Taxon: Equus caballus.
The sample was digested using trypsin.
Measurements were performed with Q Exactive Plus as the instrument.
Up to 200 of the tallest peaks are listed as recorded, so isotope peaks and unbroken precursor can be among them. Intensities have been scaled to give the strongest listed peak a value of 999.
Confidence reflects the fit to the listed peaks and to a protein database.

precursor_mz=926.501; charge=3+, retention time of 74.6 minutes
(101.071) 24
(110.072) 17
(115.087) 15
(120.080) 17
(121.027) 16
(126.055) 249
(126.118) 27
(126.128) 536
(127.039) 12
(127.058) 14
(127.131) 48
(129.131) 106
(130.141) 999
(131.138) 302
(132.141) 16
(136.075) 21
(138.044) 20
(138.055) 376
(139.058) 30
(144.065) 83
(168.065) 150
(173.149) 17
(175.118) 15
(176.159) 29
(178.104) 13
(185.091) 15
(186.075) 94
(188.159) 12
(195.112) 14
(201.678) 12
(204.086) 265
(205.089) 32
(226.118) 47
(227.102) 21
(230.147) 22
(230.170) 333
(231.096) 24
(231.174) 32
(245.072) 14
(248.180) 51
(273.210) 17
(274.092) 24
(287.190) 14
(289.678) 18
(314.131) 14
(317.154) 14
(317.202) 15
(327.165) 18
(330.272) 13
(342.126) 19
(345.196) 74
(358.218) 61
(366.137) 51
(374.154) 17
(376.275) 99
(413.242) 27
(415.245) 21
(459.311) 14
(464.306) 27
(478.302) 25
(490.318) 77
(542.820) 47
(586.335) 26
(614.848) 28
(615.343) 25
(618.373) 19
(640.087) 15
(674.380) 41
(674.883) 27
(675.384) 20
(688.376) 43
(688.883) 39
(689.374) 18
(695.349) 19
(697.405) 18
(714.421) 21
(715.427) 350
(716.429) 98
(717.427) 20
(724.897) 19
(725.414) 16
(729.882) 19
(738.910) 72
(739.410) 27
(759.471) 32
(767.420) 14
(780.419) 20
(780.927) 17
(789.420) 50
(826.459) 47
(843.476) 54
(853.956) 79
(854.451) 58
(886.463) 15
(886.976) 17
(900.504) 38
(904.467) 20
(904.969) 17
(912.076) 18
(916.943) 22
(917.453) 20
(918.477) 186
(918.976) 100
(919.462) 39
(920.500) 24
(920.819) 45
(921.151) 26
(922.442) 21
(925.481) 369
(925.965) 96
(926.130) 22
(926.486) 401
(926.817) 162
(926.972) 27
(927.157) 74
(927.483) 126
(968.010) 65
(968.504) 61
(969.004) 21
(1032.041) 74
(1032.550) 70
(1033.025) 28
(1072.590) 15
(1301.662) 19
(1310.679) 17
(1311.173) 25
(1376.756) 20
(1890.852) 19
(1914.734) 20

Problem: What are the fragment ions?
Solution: 101.071: Imm-Q, 120.080: Imm-F, 126.118: tag reporter, 126.128: tag reporter, 127.131: tag reporter, 129.131: tag reporter, 130.141: tag reporter, 131.138: tag reporter, 132.141: tag reporter M+1, 230.170: intact tag, 231.174: intact tag M+1, 317.202: a1, 345.196: b1, 358.218: y4^2+, 376.275: y1, 478.302: b5^2+, 490.318: y2, 542.820: b6^2+, 586.335: b7^2+, 614.848: b8^2+, 618.373: y3, 688.376: b9^2+, 688.883: b9^2+ M+1, 715.427: y4, 716.429: y4 M+1, 717.427: y4 M+2, 738.910: b10^2+, 739.410: b10^2+ M+1, 759.471: b3, 780.419: b11-H2O^2+, 780.927: b11-H2O^2+ M+1, 789.420: b11^2+, 826.459: y5-NH3, 843.476: y5, 853.956: b12^2+, 854.451: b12^2+ M+1, 918.477: b13^2+, 918.976: b13^2+ M+1, 920.500: parent-H2O^3+, 920.819: parent-NH3^3+, 921.151: parent-NH3^3+ M+1, 968.010: b14^2+, 968.504: b14^2+ M+1, 969.004: b14^2+ M+2, 1032.041: b15^2+, 1032.550: b15^2+ M+1, 1301.662: y9

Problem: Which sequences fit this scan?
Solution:
1. [+229.1629]-DGK[+229.1629]PVESGFTTEEVQPQNK[+229.1629] | 0.99

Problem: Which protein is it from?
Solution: Ig mu chain C region (IGHM, A0A3Q2H908), residues 278 to 296.

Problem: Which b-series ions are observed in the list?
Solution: b1, b3, b5, b6, b7, b8, b9, b10, b11, b12, b13, b14 and b15.

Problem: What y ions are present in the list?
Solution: y1, y2, y3, y4, y5 and y9.